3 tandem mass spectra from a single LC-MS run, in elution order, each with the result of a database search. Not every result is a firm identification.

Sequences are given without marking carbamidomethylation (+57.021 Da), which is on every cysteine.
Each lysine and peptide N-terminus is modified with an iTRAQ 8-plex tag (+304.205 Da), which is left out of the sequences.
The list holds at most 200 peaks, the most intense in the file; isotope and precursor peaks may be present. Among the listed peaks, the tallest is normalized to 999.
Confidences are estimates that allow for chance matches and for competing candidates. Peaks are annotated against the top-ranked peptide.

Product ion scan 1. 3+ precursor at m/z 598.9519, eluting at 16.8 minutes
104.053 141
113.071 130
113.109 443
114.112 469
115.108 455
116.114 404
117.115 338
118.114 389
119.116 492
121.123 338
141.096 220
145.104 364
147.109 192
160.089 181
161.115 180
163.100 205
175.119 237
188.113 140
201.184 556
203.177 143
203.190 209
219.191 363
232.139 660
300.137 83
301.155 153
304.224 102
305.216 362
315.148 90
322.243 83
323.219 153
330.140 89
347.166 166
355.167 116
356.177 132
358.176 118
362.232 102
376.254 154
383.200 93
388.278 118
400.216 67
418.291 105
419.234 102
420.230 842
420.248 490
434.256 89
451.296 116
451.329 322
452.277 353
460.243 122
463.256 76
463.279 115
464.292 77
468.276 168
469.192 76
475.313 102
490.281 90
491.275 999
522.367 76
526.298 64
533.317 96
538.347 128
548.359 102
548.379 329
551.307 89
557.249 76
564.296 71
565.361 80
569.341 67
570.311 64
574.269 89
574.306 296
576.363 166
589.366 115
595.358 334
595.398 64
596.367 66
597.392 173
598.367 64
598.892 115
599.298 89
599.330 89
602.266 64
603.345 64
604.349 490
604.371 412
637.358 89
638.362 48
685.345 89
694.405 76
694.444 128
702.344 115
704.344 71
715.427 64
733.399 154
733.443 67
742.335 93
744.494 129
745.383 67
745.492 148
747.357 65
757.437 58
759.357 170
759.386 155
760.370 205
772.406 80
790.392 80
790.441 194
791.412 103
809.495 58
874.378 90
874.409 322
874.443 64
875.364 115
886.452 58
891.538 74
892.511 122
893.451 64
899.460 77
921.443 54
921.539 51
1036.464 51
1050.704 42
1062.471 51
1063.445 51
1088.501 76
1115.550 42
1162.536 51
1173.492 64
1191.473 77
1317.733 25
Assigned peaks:
104.053,immonium M
113.109,reporter
114.112,reporter
115.108,reporter
116.114,reporter
117.115,reporter
118.114,reporter
119.116,reporter
175.119,y1
232.139,y2
330.140,y3-NH3
347.166,y3
420.230,b1
460.243,y4
463.279,a2
491.275,b2
576.363,a3
604.371,b3
702.344,y6
733.399,b4
742.335,y7-NH3
759.386,y7
772.406,b5-H2O
874.409,y8
1062.471,y10
1173.492,y11-H2O
Rank 1: DAIEGMN(deam)GQNLDGR
Confidence: 98%
Also possible: -

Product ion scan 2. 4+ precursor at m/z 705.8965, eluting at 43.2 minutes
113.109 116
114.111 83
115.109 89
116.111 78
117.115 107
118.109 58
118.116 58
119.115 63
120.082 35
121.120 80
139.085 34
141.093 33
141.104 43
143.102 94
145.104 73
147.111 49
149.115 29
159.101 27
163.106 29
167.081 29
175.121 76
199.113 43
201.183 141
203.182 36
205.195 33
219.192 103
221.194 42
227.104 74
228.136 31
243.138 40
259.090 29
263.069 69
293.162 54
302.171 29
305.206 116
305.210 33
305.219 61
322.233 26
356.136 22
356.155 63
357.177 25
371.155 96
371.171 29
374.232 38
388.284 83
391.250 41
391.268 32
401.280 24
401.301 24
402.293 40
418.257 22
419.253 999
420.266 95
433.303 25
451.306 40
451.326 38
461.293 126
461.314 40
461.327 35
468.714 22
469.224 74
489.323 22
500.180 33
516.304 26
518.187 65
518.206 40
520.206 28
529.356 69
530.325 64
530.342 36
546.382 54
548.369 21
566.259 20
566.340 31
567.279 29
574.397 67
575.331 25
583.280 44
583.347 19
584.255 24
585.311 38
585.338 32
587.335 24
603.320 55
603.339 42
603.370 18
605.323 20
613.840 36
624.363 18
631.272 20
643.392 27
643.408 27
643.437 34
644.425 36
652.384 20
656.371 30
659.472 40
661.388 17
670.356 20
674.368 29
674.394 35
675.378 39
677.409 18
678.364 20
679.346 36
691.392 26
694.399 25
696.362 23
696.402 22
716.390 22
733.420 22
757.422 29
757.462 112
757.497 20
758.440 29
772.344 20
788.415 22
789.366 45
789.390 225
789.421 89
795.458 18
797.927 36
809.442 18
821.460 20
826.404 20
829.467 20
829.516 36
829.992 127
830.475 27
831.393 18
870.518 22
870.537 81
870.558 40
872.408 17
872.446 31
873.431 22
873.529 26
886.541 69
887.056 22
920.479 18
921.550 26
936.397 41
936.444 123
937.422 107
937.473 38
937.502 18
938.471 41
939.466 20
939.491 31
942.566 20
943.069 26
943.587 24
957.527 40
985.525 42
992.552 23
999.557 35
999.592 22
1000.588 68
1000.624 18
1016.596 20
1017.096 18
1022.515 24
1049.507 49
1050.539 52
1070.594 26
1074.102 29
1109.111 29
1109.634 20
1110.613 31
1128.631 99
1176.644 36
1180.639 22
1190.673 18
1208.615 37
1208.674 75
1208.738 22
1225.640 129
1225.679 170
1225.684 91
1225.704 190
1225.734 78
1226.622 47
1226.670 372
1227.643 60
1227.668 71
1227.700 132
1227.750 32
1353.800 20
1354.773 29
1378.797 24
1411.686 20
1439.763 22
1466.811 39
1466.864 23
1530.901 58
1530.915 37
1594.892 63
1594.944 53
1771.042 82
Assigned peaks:
113.109,reporter
114.111,reporter
115.109,reporter
116.111,reporter
117.115,reporter
118.109,reporter
118.116,reporter
119.115,reporter
121.120,reporter
175.121,y1
305.210,whole tag
357.177,int. ELN
371.155,int. PSAD
391.268,a1
401.280,y3
419.253,b1
469.224,int. PEEL
516.304,b2
518.187,int. PSADM(ox)
530.325,y4
585.338,b3-H2O
603.339,b3
631.272,int. PSADM(ox)L
643.408,y5
656.371,b4-H2O
659.472,int. LLK
674.368,b4
757.462,y6
789.390,b5
870.537,y7
936.444,b6
942.566,y13++
943.069,y13++ M+1
985.525,b7-CH4SO
999.592,y8
1000.588,y8 M+1
1049.507,b7
1109.111,y16++
1110.613,y9-H2O
1128.631,y9
1208.674,y10-NH3
1225.679,y10
1530.901,b9-CH4SO
1594.892,b9
1771.042,y12
Rank 1: NPSADM(ox)LLKPEELNLELIR via the M+1 peak
Confidence: 55%
Also possible: -

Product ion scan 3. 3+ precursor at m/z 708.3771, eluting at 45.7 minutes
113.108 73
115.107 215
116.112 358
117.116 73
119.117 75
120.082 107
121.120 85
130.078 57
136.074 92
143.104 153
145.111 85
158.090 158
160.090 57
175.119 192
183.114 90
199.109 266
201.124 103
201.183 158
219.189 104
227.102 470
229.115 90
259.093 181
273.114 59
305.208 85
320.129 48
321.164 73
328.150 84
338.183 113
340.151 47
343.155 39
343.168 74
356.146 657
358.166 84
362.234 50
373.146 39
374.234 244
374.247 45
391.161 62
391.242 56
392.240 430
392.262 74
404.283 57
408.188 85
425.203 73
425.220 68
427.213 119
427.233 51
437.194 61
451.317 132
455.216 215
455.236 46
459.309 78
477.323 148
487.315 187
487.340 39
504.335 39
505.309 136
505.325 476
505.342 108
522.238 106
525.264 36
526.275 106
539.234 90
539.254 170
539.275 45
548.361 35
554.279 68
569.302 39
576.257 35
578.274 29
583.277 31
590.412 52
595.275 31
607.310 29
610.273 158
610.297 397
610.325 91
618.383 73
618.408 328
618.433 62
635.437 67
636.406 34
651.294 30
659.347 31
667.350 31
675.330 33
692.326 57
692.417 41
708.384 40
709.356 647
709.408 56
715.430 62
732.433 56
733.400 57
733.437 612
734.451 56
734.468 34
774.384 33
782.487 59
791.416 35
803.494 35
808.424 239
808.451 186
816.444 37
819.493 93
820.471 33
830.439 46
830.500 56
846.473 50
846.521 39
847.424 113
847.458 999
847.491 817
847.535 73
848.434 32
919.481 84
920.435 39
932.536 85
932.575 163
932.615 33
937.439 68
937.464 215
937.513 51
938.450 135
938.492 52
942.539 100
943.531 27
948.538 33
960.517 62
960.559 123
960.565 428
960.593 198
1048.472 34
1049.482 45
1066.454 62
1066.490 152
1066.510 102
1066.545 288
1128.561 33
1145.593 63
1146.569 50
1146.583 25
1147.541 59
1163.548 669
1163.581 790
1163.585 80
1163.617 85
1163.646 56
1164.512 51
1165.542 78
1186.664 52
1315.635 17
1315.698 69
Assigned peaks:
113.108,reporter
115.107,reporter
116.112,reporter
117.116,reporter
119.117,reporter
121.120,reporter
136.074,immonium Y
158.090,y1-NH3
175.119,y1
199.109,int. PE-CO
201.124,int. ID-CO
227.102,int. PE
229.115,int. ID
259.093,int. EE
338.183,y2
356.146,int. PEE
392.240,b1
408.188,y3-NH3
425.220,y3
477.323,a2
487.315,b2-H2O
505.325,b2
522.238,y4-NH3
539.254,y4
554.279,int. PEEVV
590.412,a3
610.297,y5
618.408,b3
692.326,y6-NH3
715.430,b4-H2O
733.437,b4
791.416,y7-NH3
808.424,y7
830.439,b5-NH3
847.491,b5
919.481,y8-H2O
920.435,y8-NH3
932.575,a6
937.464,y8
942.539,b6-H2O
960.565,b6
1049.482,y9-NH3
1066.510,y9
1163.581,y10
1186.664,b8
1315.698,b9
Rank 1: SIIDNLPEEVVANSYR
Confidence: 99%
Also possible: -

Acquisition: Source species: Arachis hypogaea. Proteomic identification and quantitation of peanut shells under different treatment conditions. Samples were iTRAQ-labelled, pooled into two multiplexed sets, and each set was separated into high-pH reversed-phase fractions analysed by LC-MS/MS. Enzyme: trypsin. Instrument for these spectra: TripleTOF 5600.